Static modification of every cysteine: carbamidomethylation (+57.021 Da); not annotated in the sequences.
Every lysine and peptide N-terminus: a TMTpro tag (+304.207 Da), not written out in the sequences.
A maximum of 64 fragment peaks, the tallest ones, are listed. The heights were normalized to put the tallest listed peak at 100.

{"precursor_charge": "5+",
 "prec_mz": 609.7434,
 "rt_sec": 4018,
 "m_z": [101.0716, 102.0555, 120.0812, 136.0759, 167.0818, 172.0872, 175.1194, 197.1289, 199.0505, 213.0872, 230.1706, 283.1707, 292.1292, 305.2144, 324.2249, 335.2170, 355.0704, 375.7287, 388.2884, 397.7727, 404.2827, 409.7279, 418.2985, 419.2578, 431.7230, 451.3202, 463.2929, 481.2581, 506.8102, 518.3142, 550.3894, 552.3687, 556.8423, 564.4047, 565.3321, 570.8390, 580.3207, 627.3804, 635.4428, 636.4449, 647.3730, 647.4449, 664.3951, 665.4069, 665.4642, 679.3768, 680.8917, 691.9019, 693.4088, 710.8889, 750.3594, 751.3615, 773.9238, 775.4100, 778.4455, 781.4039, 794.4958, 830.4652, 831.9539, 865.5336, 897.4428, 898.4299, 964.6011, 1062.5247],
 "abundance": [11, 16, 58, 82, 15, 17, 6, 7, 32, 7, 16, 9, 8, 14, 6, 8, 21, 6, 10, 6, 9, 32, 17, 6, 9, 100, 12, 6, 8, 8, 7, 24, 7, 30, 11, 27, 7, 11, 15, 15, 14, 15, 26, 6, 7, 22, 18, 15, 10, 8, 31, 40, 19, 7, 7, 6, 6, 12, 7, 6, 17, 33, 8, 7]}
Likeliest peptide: KGMSQLELEDQVQDDLKR (90%)
Modified residues: only the fixed ones
Elemental formula: C112[13C]21H225N29[15N]6O42S
Calculated monoisotopic mass: 3043.6794 Da
Mass error: +0.4 ppm
Matched intensity: 14%
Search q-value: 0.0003
Observed mass: 3043.681 Da
Residues the ladder does not order: K1-G2, D10-K17
Peak assignments:
ion	m/z
immonium Q	101.07
immonium E	102.06
y1	175.12
whole tag	305.21
b2++	397.77
b3++	463.29
b4++	506.81
b5++	570.84
b6++	627.38
b7++	691.90
y9++	710.89
y10++	775.41
y11++	831.95

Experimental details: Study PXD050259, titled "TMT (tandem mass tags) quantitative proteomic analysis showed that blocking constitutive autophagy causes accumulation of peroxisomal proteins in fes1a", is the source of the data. The sample was sourced from Arabidopsis thaliana. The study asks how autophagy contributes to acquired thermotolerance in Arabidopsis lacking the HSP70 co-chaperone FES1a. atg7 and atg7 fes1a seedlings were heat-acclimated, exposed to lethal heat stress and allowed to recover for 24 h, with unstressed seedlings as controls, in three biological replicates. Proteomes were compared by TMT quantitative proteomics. The sample: material: seedlings; medium: MS solid medium. Proteolysis was carried out with trypsin. Measured on Q Exactive HF (HCD).